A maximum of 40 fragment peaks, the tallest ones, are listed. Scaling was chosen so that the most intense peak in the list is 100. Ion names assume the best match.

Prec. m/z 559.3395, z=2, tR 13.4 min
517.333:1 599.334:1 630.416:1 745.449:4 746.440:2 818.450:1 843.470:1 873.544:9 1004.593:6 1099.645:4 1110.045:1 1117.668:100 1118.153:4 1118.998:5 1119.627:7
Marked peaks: y4 (517.333) | y5 (630.416) | y6 (745.449) | y7 (873.544) | y8 (1004.593) | b7 (843.470) | parent (1117.668) | y6 isotope (746.440)
Peptide: IMKDILEKK
Assignment confidence: 0.98
Other contenders: -
Chemical formula: C50H92N12O14S
Calculated mass: 1116.6577 Da
Mass error: +6.1 ppm
Explained intensity: 84%
Protein match: Heat shock protein HSP 90-alpha (HSP90AA1, P07900)

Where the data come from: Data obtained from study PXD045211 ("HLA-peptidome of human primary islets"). Species of origin: Homo sapiens. Conditions of this sample: material: pancreatic islets; clinical group: non-diabetic donor; treatment: none (untreated); extract: HLA class I-bound peptides (W6/32 immunoprecipitation). Enzyme: none (no digestion step). Acquisition instrument: timsTOF SCP.